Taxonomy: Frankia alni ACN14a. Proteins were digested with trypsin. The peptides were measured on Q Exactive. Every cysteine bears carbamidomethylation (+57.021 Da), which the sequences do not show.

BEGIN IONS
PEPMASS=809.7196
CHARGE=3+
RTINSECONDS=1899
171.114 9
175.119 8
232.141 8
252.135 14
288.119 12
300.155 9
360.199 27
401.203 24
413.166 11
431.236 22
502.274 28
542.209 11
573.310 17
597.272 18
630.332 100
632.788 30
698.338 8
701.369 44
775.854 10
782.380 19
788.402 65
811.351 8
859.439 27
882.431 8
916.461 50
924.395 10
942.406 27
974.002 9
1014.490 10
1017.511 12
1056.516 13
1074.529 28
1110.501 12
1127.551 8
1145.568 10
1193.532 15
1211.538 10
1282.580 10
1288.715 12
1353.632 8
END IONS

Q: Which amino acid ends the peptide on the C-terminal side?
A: Arginine, i.e. R.

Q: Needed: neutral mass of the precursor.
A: 2426.137 Da, calculated as (m/z − 1.00728) × 3.

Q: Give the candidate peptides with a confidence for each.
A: LGETPAEDEPATAAGTGASAGAAAGAGR [confident, 99%]

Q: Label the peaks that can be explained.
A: 171.11 b2, 175.12 y1, 232.14 y2, 288.12 internal GET, 300.16 b3, 360.20 y4, 401.20 b4, 413.17 internal PAED, 431.24 y5, 502.27 y6, 542.21 internal PAEDE, 573.31 y7, 630.33 y8, 698.34 b7, 701.37 y9, 788.40 y10, 859.44 y11, 916.46 y12, 924.40 b9-H2O, 942.41 b9, 1017.51 y13, 1056.52 y14-H2O, 1074.53 y14, 1110.50 b11, 1127.55 y15-H2O, 1145.57 y15, 1193.53 b12-H2O, 1211.54 b12, 1282.58 b13

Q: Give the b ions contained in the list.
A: b2, b3, b4, b7, b9, b11, b12 and b13.

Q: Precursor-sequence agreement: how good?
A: The m/z should be 809.7176 in theory, so the error is +2.5 ppm.

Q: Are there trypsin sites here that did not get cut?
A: Count: 0.